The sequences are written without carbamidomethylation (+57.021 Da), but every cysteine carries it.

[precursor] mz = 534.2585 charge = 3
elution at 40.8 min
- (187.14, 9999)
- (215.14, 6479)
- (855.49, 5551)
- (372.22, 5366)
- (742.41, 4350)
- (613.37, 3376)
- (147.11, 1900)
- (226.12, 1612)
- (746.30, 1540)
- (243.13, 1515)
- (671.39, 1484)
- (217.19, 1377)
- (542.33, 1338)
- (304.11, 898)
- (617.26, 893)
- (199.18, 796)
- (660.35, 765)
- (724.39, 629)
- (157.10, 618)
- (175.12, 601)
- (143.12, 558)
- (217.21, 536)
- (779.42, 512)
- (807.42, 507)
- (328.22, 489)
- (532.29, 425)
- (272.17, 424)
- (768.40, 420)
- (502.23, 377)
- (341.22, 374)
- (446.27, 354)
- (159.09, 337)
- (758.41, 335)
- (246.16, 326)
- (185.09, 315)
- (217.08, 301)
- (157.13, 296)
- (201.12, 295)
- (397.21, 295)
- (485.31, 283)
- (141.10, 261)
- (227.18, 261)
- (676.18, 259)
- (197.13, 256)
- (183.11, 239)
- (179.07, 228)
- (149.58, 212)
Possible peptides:
- DERSEEPSPQWLK	90%
Mods: none
Calculated mass: 1599.7529 Da
Precursor mass error: +0.5 ppm
Cleavages seen: 6 of 12
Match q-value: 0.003
Protein match: KIAA1671 (KIAA1671, E1BC55)
Location: 1773-1785
Neutral mass: 1599.754 Da
Residues the ladder does not order: D1-E5, P9-Q10, W11-L12
Fragment ions: 147.11 (y1) | 746.30 (b6) | 671.39 (y5) | 617.26 (b5) | 446.27 (y3) | 159.09 (imm. W) | 758.41 (y6) | 217.08 (a2)

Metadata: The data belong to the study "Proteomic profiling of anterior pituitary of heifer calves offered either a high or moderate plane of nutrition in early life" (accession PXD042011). The sample was sourced from Bos taurus. The sample: material: anterior pituitary; time: 21 weeks of age. Proteins were digested with trypsin. The peptide ions were fragmented by HCD; the mass spectrometer was Q Exactive HF.